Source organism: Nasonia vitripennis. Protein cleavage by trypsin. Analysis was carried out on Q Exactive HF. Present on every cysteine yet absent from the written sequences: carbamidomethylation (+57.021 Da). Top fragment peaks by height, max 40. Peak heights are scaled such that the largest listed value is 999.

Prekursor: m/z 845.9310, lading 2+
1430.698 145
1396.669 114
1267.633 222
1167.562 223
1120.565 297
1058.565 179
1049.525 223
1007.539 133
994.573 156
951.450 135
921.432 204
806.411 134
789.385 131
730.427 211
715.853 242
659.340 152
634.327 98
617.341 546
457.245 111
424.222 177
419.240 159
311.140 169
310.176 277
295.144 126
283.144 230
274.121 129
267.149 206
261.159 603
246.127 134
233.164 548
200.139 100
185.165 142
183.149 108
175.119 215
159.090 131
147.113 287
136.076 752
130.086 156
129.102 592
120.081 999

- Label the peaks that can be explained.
  immonium F 120.081, y1-H2O 129.102, y1-NH3 130.086, immonium Y 136.076, y1 147.113, internal-AK 200.139, a2 233.164, b2 261.159, internal-FY-CO 283.144, y2 310.176, internal-FY 311.140, b3 424.222, y3 457.245, y5 659.340, y11++ 715.853, y12++ 789.385, y6 806.411, y7 921.432, y8 1049.525, y9 1120.565, y10 1267.633, y11 1430.698

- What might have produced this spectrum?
  LFYFAKDFTTFYK (prob. 99%)

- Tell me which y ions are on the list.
  y1, y2, y3, y5, y6, y7, y8, y9, y10, y11 and y12.